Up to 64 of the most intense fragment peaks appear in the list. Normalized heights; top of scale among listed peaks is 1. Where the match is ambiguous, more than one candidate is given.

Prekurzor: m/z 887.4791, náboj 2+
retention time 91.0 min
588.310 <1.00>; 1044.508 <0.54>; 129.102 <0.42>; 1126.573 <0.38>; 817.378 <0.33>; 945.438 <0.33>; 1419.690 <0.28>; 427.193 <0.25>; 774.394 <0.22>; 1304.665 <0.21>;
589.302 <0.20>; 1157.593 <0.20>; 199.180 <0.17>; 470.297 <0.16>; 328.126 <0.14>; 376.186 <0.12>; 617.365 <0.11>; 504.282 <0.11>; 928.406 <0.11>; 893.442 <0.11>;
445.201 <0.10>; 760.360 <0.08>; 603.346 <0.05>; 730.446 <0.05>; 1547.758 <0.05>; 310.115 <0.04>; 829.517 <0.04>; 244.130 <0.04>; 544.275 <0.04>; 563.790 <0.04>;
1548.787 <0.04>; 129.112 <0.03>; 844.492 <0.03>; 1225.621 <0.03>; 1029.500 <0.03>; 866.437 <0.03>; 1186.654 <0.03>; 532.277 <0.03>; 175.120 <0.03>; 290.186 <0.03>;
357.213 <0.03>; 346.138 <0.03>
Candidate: IIKDFIVQGGDPTGTGR (firm)
Backbone bonds with an ion: 10 of 16
Matched peaks: 175.120 (y1) | 199.180 (a2) | 244.130 (int(KD)) | 357.213 (int(IKD)) | 376.186 (int(DFI)) | 470.297 (b4) | 504.282 (int(IKDF)) | 588.310 (y6) | 617.365 (b5) | 730.446 (b6) | 760.360 (y8) | 774.394 (y15^2) | 817.378 (y9) | 829.517 (b7) | 928.406 (y10-NH3) | 945.438 (y10) | 1044.508 (y11) | 1157.593 (y12) | 1186.654 (b11) | 1304.665 (y13) | 1419.690 (y14)

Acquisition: Protease used: trypsin. Spectra were acquired on Q Exactive.